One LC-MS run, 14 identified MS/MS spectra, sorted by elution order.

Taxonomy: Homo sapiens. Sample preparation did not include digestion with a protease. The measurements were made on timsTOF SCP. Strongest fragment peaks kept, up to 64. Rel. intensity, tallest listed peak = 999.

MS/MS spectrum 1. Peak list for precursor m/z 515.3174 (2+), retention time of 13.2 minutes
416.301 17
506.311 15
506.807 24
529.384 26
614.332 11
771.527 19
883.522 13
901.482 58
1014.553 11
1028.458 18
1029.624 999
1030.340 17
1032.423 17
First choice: (pyro)-QFGGKILRK [high]
Precursor error: +6.9 ppm
Fragment annotation: 1029.624 = precursor | 529.384 = y4 | 506.807 = precursor-NH3²⁺ | 771.527 = y7 | 416.301 = y3 | 506.311 = precursor-H2O²⁺ | 883.522 = b8 | 614.332 = b6

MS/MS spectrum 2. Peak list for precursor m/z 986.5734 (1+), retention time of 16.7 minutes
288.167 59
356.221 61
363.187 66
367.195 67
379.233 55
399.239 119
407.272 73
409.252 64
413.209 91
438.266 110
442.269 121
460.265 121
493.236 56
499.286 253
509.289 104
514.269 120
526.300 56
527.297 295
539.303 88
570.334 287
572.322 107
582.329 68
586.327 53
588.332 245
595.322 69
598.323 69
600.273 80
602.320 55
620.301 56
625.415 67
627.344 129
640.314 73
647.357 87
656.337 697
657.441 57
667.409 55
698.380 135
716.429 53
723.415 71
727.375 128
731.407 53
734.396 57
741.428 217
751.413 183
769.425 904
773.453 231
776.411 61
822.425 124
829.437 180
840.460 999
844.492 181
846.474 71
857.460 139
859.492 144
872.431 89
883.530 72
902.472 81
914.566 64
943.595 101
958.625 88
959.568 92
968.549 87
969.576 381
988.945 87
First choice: AAAGKQELAK [very high]
Precursor error: +10.6 ppm
Fragment annotation: 840.460 = b9 | 769.425 = b8 | 656.337 = b7 | 527.297 = b6 | 570.334 = y5-H2O | 499.286 = int. KQEL | 588.332 = y5 | 773.453 = y7 | 741.428 = a8 | 751.413 = b8-H2O | 844.492 = y8 | 442.269 = y4-H2O | 399.239 = b5 | 509.289 = b6-H2O | 968.549 = precursor-H2O | 716.429 = y6

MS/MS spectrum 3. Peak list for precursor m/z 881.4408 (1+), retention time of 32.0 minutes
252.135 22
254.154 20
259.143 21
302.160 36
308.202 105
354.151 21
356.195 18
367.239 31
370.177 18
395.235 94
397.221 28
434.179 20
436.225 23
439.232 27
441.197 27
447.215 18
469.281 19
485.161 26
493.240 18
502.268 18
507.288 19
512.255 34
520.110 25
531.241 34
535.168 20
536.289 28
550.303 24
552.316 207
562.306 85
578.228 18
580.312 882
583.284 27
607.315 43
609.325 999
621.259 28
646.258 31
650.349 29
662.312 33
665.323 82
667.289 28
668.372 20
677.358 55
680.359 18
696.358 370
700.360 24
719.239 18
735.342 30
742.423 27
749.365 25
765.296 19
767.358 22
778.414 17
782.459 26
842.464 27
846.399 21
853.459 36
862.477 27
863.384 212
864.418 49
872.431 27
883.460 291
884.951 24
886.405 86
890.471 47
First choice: GQSPPLPDA [very high]
Precursor error: +5.1 ppm
Fragment annotation: 609.325 = y6 | 580.312 = b6 | 696.358 = y7 | 552.316 = a6 | 308.202 = int. PPL | 395.235 = int. SPPL | 562.306 = b6-H2O | 677.358 = b7 | 864.418 = precursor-NH3 | 512.255 = y5 | 397.221 = y4-H2O | 370.177 = b4

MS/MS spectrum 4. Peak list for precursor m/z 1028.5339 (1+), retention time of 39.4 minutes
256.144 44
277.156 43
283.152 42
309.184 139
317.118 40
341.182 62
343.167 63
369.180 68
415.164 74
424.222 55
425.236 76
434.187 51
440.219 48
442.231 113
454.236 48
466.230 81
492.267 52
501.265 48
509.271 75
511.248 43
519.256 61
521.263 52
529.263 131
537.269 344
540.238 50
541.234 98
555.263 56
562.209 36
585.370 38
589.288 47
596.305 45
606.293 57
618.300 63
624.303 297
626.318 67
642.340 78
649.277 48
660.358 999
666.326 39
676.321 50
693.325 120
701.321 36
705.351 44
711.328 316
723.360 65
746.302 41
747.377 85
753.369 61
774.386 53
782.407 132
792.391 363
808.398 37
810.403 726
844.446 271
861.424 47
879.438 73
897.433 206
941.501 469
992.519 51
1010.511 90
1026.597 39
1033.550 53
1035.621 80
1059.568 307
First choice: SPPSPASSVSL [very high]
Precursor error: +7.8 ppm
Fragment annotation: 660.358 = y7 | 810.403 = b9 | 941.501 = y10 | 792.391 = b9-H2O | 537.269 = b6 | 711.328 = b8 | 624.303 = b7 | 844.446 = y9 | 897.433 = b10 | 782.407 = a9 | 529.263 = int. PASSVS | 693.325 = b8-H2O | 442.231 = int. PASSV | 1010.511 = precursor-H2O | 466.230 = b5 | 642.340 = y7-H2O | 509.271 = a6 | 879.438 = b10-H2O | 369.180 = b4 | 343.167 = int. SPAS | 341.182 = a4 | 519.256 = b6-H2O | 606.293 = b7-H2O | 492.267 = y5 | 440.219 = int. PSPAS | 596.305 = a7

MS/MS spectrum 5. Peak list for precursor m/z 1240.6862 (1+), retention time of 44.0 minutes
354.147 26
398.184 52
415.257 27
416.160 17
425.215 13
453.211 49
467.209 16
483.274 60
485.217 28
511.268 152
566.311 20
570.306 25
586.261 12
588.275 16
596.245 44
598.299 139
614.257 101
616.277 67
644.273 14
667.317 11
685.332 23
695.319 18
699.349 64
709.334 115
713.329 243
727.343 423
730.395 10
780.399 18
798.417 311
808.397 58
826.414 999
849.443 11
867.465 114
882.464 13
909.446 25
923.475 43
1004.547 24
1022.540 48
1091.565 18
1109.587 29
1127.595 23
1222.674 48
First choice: IPYHSEVPVSL [high]
Precursor error: +23.4 ppm
Fragment annotation: 826.414 = b7 | 727.343 = b6 | 798.417 = a7 | 713.329 = int. PYHSEV | 511.268 = b4 | 598.299 = b5 | 709.334 = b6-H2O | 867.465 = y8 | 614.257 = int. PYHSE | 699.349 = a6 | 483.274 = a4 | 808.397 = b7-H2O | 398.184 = int. PYH | 453.211 = int. HSEV | 1222.674 = precursor-H2O | 1022.540 = b9 | 923.475 = b8 | 1109.587 = b10 | 485.217 = int. PYHS | 415.257 = y4 | 354.147 = int. HSE | 570.306 = a5 | 1004.547 = b9-H2O | 1127.595 = y10 | 1091.565 = b10-H2O | 849.443 = y8-H2O | 730.395 = y7

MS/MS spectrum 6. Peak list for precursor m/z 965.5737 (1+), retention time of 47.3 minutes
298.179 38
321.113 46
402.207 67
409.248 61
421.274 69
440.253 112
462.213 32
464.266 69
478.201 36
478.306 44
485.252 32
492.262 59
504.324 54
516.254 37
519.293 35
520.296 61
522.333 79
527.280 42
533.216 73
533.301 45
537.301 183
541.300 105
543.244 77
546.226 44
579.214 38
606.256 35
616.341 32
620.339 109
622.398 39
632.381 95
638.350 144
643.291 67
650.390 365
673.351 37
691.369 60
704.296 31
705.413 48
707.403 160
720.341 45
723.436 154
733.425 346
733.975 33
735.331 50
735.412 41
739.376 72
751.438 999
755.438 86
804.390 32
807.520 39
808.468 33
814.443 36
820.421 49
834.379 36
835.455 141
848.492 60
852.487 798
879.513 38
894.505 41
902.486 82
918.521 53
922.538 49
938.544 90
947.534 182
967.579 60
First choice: IPPLTQTPV [very high]
Precursor error: +7.3 ppm
Fragment annotation: 751.438 = b7 | 852.487 = y8 | 650.390 = b6 | 733.425 = b7-H2O | 537.301 = int. PPLTQ | 723.436 = a7 | 638.350 = int. PPLTQT | 835.455 = y8-NH3 | 440.253 = int. PLTQ | 541.300 = int. PLTQT | 632.381 = b6-H2O | 755.438 = y7 | 522.333 = b5 | 409.248 = int. PPLT | 848.492 = b8 | 504.324 = b5-H2O | 527.280 = y5-H2O | 622.398 = a6 | 298.179 = y3-H2O

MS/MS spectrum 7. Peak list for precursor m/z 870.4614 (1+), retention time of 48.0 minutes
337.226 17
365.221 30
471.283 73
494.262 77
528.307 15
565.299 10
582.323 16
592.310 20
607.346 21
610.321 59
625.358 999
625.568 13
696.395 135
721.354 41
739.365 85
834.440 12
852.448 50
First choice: SSAPGPLEL [very high]
Precursor error: +5.4 ppm
Fragment annotation: 625.358 = y6 | 696.395 = y7 | 739.365 = b8 | 494.262 = int. PGPLE | 471.283 = y4 | 610.321 = b7 | 852.448 = precursor-H2O | 721.354 = b8-H2O | 365.221 = int. PGPL | 607.346 = y6-H2O | 592.310 = b7-H2O | 582.323 = a7 | 528.307 = y5

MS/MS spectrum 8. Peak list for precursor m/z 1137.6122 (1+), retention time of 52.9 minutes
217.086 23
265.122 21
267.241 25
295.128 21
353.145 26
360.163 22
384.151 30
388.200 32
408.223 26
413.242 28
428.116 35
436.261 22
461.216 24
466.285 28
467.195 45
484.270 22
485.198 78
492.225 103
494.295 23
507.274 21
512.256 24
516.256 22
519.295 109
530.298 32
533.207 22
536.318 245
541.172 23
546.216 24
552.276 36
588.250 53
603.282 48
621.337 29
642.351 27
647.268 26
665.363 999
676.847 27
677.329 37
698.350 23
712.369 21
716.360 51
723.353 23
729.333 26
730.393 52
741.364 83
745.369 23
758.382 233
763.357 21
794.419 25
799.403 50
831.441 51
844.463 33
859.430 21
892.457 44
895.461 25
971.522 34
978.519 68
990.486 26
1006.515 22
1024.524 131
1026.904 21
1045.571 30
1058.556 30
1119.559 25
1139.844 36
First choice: ILMDERTFL [very high]
Precursor error: +13.1 ppm
Fragment annotation: 665.363 = y5 | 536.318 = y4 | 758.382 = b6 | 1024.524 = y8 | 519.295 = y4-NH3 | 741.364 = b6-NH3 | 978.519 = a8 | 730.393 = a6 | 831.441 = a7 | 1119.559 = precursor-H2O | 360.163 = int. LMD | 1006.515 = b8 | 763.357 = y6-NH3 | 859.430 = b7

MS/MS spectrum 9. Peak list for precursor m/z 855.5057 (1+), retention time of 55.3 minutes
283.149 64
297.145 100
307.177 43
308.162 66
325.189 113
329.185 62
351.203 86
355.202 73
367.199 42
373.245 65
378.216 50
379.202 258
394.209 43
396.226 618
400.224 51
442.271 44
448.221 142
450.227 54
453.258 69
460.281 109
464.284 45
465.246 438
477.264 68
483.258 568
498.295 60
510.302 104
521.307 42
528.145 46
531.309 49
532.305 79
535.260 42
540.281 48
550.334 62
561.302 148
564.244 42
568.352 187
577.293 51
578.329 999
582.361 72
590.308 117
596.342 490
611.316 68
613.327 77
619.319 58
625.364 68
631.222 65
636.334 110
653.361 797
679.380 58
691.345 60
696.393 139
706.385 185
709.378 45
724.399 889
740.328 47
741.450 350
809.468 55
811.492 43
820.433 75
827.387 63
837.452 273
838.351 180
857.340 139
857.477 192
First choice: NPIASLGAL [very high]
Precursor error: +14.3 ppm
Fragment annotation: 578.329 = b6-H2O | 724.399 = b8 | 653.361 = b7 | 396.226 = b4 | 483.258 = b5 | 596.342 = b6 | 465.246 = b5-H2O | 741.450 = y8 | 379.202 = b4-NH3 | 568.352 = a6 | 706.385 = b8-H2O | 325.189 = b3 | 636.334 = b7-NH3 | 460.281 = y5 | 625.364 = a7 | 373.245 = y4 | 329.185 = int. ASLG | 378.216 = b4-H2O | 531.309 = y6 | 442.271 = y5-H2O

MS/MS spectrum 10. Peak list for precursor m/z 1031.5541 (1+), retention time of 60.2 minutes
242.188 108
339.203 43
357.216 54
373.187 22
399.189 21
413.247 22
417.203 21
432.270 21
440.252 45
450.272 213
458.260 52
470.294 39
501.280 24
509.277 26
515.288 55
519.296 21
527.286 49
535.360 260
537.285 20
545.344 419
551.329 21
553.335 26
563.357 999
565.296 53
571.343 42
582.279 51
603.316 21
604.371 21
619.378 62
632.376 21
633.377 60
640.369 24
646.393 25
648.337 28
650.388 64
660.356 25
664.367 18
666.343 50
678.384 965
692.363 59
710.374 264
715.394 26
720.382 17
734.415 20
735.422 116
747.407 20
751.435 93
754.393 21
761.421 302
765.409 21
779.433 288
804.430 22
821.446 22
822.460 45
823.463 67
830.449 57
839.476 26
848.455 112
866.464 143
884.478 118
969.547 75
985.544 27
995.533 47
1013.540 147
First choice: (pyro)-QPLKLDTSF [very high]
Precursor error: +12.9 ppm
Fragment annotation: 563.357 = b5 | 678.384 = b6 | 545.344 = b5-H2O | 761.421 = b7-H2O | 779.433 = b7 | 710.374 = y6 | 535.360 = a5 | 450.272 = b4 | 1013.540 = precursor-H2O | 866.464 = b8 | 848.455 = b8-H2O | 242.188 = int. LK | 751.435 = a7 | 823.463 = y7 | 650.388 = a6 | 692.363 = y6-H2O | 357.216 = int. KLD | 458.260 = int. KLDT | 582.279 = y5 | 470.294 = int. LKLD | 417.203 = int. LDTS

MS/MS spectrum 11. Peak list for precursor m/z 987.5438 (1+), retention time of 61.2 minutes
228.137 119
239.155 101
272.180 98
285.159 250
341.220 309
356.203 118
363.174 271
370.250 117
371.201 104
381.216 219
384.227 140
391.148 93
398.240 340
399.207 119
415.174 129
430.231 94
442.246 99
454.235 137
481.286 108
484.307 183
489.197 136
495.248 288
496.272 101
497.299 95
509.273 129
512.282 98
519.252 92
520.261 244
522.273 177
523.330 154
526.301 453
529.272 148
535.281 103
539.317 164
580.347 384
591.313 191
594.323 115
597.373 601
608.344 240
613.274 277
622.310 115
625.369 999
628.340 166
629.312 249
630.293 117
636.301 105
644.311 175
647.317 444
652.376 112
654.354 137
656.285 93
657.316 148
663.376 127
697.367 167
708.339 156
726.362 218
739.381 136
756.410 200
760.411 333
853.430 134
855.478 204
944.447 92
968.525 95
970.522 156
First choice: NLLQGVMNV [very high]
Precursor error: +14.8 ppm
Fragment annotation: 625.369 = b6 | 597.373 = a6 | 526.301 = b5 | 647.317 = y6 | 398.240 = int. LQGV | 760.411 = y7 | 341.220 = b3 | 363.174 = y3 | 285.159 = int. QGV | 608.344 = b6-NH3 | 756.410 = b7 | 970.522 = precursor-NH3 | 739.381 = b7-NH3 | 853.430 = b8-NH3 | 509.273 = b5-NH3 | 228.137 = b2 | 630.293 = y6-NH3 | 519.252 = y5

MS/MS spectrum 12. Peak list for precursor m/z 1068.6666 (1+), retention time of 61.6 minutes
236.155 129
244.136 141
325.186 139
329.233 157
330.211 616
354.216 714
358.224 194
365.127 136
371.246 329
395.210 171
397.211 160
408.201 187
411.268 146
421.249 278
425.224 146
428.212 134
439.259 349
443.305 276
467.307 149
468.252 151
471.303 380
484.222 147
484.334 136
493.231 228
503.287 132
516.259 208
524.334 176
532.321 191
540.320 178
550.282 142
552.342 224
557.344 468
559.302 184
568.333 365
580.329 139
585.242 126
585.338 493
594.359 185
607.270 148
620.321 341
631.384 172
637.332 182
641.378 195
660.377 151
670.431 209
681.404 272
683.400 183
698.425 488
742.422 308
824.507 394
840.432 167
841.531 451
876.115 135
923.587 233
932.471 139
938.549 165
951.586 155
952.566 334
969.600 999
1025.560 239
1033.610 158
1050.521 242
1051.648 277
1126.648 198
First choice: NLPIFLPRV [very high]
Precursor error: +9.5 ppm
Fragment annotation: 585.338 = b5 | 698.425 = b6 | 557.344 = a5 | 841.531 = y7 | 824.507 = y7-NH3 | 471.303 = int. LPIF | 568.333 = b5-NH3 | 371.246 = y3 | 421.249 = b4-NH3 | 1051.648 = precursor-NH3 | 681.404 = b6-NH3 | 923.587 = a8 | 670.431 = a6 | 631.384 = y5 | 951.586 = b8 | 467.307 = y4-NH3 | 325.186 = b3 | 484.334 = y4

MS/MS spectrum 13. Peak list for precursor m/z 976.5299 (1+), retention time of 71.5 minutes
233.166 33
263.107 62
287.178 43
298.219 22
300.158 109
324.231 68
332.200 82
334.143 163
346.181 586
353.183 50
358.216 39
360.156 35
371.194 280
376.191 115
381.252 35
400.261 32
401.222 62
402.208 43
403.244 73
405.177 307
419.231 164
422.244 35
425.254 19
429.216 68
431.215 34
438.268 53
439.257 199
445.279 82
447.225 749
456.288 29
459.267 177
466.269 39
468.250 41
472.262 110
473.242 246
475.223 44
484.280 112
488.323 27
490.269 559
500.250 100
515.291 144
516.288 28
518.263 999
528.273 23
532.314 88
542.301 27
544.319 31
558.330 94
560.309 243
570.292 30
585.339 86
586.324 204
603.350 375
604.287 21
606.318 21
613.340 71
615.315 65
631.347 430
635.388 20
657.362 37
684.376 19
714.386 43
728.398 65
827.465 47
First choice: ALADFLPVM [very high]
Precursor error: +13.0 ppm
Fragment annotation: 518.263 = b5 | 447.225 = int. LADF | 346.181 = y3 | 490.269 = a5 | 631.347 = b6 | 603.350 = a6 | 371.194 = b4 | 473.242 = int. DFLP | 459.267 = y4 | 334.143 = int. ADF | 376.191 = int. DFL | 300.158 = int. LAD | 500.250 = b5-H2O | 613.340 = b6-H2O | 728.398 = b7 | 353.183 = b4-H2O | 827.465 = b8 | 358.216 = int. FLP

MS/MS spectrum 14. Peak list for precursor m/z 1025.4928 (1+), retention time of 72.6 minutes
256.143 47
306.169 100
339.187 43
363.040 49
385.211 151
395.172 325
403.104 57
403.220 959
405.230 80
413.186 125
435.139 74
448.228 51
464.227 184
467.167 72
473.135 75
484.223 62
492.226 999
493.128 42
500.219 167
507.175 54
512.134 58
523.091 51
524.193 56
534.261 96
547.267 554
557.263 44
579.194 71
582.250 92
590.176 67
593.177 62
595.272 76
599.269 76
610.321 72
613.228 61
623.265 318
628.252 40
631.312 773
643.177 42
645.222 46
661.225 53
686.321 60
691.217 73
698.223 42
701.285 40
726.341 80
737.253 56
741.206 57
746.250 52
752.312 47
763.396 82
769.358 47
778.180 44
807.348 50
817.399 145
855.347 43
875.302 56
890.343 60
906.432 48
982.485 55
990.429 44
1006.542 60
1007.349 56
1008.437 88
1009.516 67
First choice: (pyro)-QPWPMPSSL [very high]
Precursor error: +16.3 ppm
Fragment annotation: 492.226 = b4 | 403.220 = y4 | 631.312 = y6 | 395.172 = b3 | 623.265 = b5 | 464.227 = a4 | 500.219 = int. PMPSS | 385.211 = y4-H2O | 817.399 = y7 | 413.186 = int. PMPS | 306.169 = y3 | 534.261 = y5 | 1008.437 = precursor-NH3 | 595.272 = a5 | 807.348 = b7